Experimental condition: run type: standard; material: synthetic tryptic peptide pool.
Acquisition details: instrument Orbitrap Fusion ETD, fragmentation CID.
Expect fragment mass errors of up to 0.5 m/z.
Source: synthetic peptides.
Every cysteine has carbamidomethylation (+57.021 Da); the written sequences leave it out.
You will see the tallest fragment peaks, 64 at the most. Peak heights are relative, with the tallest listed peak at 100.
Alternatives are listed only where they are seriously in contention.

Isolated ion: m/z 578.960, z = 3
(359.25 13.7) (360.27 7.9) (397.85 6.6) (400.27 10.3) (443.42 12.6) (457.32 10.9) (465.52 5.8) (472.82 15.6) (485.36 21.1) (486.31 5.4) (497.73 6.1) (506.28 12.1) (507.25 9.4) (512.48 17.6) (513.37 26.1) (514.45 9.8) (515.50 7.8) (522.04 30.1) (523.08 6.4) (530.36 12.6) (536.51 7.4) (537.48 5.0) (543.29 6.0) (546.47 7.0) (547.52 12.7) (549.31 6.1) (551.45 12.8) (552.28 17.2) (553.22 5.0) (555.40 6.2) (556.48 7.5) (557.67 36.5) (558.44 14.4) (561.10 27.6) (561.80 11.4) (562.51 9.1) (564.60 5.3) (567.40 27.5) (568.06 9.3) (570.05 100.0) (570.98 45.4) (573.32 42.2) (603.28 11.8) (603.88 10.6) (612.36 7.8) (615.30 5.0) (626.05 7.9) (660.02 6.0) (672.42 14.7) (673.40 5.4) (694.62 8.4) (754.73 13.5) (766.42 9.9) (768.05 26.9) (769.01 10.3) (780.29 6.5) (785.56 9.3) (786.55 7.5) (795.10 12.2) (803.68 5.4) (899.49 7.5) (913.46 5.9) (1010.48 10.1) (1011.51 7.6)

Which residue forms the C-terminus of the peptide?
Lysine [K].

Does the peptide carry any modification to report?
Yes. On the peptide: oxidation on M8.

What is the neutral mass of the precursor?
Computed: 1733.858 Da. Method: (m/z − 1.00728) × 3.

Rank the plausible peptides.
AEFHHSIM(+15.99)SQYKLK [0.99]

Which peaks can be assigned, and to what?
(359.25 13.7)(?) (360.27 7.9)(?) (397.85 6.6)(?) (400.27 10.3)(?) (443.42 12.6)(?) (457.32 10.9)(y7++ or a4) (465.52 5.8)(?) (472.82 15.6)(?) (485.36 21.1)(b8++ or b4) (486.31 5.4)(?) (497.73 6.1)(?) (506.28 12.1)(?) (507.25 9.4)(?) (512.48 17.6)(y12+++) (513.37 26.1)(?) (514.45 9.8)(?) (515.50 7.8)(?) (522.04 30.1)(?) (523.08 6.4)(?) (530.36 12.6)(?) (536.51 7.4)(?) (537.48 5.0)(?) (543.29 6.0)(?) (546.47 7.0)(?) (547.52 12.7)(?) (549.31 6.1)(?) (551.45 12.8)(y4) (552.28 17.2)(?) (553.22 5.0)(?) (555.40 6.2)(?) (556.48 7.5)(?) (557.67 36.5)(y9++) (558.44 14.4)(?) (561.10 27.6)(?) (561.80 11.4)(?) (562.51 9.1)(?) (564.60 5.3)(?) (567.40 27.5)(?) (568.06 9.3)(?) (570.05 100.0)(?) (570.98 45.4)(?) (573.32 42.2)(prec-H2O+++) (603.28 11.8)(?) (603.88 10.6)(?) (612.36 7.8)(?) (615.30 5.0)(?) (626.05 7.9)(y10++) (660.02 6.0)(?) (672.42 14.7)(?) (673.40 5.4)(?) (694.62 8.4)(y11++) (754.73 13.5)(?) (766.42 9.9)(y6) (768.05 26.9)(y12++) (769.01 10.3)(?) (780.29 6.5)(?) (785.56 9.3)(?) (786.55 7.5)(?) (795.10 12.2)(b13++) (803.68 5.4)(?) (899.49 7.5)(?) (913.46 5.9)(y7) (1010.48 10.1)(?) (1011.51 7.6)(?)

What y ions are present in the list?
y4, y6, y7, y9, y10, y11 and y12.

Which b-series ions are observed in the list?
b13.